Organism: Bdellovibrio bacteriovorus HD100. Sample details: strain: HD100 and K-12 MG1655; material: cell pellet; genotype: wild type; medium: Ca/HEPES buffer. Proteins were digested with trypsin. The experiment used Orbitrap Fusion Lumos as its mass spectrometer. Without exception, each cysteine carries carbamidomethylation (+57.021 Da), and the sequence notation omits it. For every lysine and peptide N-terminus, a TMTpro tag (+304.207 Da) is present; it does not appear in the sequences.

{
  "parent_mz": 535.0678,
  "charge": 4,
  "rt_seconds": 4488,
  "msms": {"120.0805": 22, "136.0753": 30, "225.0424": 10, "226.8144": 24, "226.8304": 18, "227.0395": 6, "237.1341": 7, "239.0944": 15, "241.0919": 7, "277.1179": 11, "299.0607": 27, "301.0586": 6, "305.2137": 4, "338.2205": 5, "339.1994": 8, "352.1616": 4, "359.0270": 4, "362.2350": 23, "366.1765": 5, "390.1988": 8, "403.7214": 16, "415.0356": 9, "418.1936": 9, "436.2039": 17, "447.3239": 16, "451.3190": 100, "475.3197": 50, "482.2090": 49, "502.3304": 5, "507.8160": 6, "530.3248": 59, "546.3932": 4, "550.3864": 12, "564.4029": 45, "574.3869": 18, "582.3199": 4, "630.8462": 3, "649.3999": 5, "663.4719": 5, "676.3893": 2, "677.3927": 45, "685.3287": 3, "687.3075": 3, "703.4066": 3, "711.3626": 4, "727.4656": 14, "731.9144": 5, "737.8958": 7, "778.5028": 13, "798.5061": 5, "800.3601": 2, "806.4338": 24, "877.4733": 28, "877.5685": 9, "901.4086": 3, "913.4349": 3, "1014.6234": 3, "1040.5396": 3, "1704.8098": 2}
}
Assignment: GIVTGYEVHVDLVK, toss-up / GLVTGYEVHVDLVK, toss-up
Mass alone cannot separate the I and L versions.
Measured neutral mass: 2136.242 Da
Ions assigned, taking the likeliest candidate: 451.3190 y1+ | 475.3197 b2+ | 136.0753 imm Y | 362.2350 b1+ | 574.3869 b3+ | 447.3239 a2+ | 778.5028 y4+ | 550.3864 y2+ | 877.5685 y5+ | 737.8958 b11++ | 507.8160 y6++ | 731.9144 y10++ | 366.1765 int. EVH | 663.4719 y3+ | 352.1616 int. HVD | 546.3932 a3+ | 305.2137 whole tag | 1014.6234 y6+ | 703.4066 y9++ | 630.8462 b9++